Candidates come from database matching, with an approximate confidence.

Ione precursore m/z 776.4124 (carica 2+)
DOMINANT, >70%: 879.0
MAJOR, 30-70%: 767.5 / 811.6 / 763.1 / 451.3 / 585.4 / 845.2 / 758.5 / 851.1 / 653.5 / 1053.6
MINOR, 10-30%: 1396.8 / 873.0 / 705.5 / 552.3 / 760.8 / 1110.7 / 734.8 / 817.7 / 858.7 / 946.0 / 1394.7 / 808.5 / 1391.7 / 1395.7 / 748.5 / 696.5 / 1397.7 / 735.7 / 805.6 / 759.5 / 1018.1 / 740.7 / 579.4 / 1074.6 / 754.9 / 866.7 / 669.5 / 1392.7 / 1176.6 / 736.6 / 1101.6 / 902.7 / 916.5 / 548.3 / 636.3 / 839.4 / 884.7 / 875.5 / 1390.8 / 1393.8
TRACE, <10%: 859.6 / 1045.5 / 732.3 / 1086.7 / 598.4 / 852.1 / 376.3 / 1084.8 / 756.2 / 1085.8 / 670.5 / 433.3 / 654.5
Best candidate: (tmtpro)-AMESC(cam)AFK(tmtpro) (90%)
Theoretical neutral mass: 1550.8082 Da
Mass error: +1.3 ppm
Bonds covered: 6 of 7
From protein: Mitochondrial import inner membrane translocase subunit Tim22 (TIMM22, Q9Y584)
Residues: 65-72
Order not shown by the fragments: S4-C5
Marked peaks: 376.3 [b1], 433.3 [y1-H2O], 451.3 [y1], 598.4 [y2], 636.3 [b3], 669.5 [y3], 705.5 [b4-H2O], 767.5 [parent-H2O^2], 916.5 [y5], 1045.5 [y6], 1101.6 [b7], 1176.6 [y7]

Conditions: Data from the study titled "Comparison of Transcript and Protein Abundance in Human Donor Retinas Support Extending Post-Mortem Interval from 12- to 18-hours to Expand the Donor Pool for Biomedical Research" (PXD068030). The sample was prepared from Homo sapiens. Proteins were cut into peptides with trypsin. MS2 spectra: CID, acquired on Orbitrap Eclipse. Low-resolution MS/MS; allow 0.5 m/z on fragment masses.